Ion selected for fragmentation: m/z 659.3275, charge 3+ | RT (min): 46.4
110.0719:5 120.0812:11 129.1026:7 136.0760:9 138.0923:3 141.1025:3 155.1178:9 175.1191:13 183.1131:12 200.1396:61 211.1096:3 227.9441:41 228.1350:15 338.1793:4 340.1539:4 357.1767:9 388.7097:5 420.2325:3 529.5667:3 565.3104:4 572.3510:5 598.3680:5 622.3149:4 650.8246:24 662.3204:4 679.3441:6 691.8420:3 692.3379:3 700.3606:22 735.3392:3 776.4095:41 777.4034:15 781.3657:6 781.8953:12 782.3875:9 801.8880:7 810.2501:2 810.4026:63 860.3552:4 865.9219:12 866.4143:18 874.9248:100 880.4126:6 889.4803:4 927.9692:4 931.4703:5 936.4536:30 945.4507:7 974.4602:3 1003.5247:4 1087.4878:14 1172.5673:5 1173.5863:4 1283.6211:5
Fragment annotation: none
ID: not identified

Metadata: Organisms in this study: Mus musculus and Heterocephalus glaber. Experimental condition: extract: in-gel tryptic digest. Digestion protease: trypsin. The instrument was Orbitrap Exploris 480, and the fragmentation method was HCD.